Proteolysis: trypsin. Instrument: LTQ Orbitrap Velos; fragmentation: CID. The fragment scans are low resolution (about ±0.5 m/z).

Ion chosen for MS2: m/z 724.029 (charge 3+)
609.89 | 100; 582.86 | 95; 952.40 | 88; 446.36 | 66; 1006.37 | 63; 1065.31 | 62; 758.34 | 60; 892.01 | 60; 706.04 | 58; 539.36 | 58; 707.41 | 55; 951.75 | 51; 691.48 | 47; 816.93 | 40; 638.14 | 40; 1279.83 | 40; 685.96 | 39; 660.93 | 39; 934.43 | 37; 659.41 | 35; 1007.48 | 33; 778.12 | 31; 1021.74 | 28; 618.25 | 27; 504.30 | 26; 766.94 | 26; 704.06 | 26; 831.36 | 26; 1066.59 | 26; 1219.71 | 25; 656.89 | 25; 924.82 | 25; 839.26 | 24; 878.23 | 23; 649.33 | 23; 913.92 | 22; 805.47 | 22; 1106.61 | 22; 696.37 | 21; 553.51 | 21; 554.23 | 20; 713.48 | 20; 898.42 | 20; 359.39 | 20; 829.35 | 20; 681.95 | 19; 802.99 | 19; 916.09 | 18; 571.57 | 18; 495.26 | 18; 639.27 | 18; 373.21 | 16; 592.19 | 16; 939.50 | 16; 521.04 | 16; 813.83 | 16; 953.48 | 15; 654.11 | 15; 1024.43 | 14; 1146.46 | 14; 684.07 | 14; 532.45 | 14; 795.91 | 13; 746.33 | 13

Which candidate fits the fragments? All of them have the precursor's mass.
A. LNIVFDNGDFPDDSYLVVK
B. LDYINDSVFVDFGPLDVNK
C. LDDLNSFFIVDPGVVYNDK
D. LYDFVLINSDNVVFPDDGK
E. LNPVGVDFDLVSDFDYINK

Chosen: C (LDDLNSFFIVDPGVVYNDK). Number of matched b and y ions: 2 for A, 0 for B, 12 for C, 7 for D and 1 for E.

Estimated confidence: 99%
Fragment matches:
* 446.36 = y8²⁺
* 539.36 = y4
* 553.51 = y10²⁺
* 554.23 = b5-NH3
* 582.86 = b10²⁺
* 609.89 = y11²⁺
* 638.14 = y5
* 639.27 = y5+i
* 766.94 = b14²⁺
* 805.47 = b7
* 898.42 = b16²⁺
* 913.92 = y16²⁺
* 952.40 = b8
* 953.48 = b8+i
* 1006.37 = y9
* 1007.48 = y9+i
* 1065.31 = b9